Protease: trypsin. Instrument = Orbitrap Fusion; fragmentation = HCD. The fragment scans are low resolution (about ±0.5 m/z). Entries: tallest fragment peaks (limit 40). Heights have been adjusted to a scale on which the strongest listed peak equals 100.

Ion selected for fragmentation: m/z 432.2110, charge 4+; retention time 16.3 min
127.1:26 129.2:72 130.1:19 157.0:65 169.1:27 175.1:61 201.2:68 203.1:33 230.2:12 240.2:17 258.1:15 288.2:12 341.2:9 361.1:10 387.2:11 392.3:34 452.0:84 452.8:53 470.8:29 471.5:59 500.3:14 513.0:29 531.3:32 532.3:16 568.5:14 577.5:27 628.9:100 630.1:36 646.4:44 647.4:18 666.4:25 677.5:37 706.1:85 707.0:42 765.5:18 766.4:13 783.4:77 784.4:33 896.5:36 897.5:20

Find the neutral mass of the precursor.
The neutral mass is 1724.815 Da, from (m/z − 1.00728) × 4.

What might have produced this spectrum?
SDLGPCEKIHDENLR
Reliability: 99%

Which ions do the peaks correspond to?
y(1)+ 175.1
y(2)+ 288.2
y(4)+ 531.3
y(5)+ 646.4
y(6)+ 783.4
y(6)++ 392.3
y(7)+ 896.5
y(8)++ 513.0
y(9)++ 577.5
y(10)++ 628.9
y(11)++ 677.5
y(11)+++ 452.0
y(12)++ 706.1
b(2)+ 203.1
b(10)+++ 361.1
y(1)-H2O+ 157.0
y(6)-H2O+ 765.5
y(9)-H2O++ 568.5
y(5)+ iso1 647.4
y(6)+ iso1 784.4
y(7)+ iso1 897.5

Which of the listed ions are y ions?
y1, y2, y4, y5, y6, y7, y8, y9, y10, y11 and y12.

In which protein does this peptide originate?
Luc7-like protein 3 (Luc7l3, Q5SUF2), residues 53 to 67.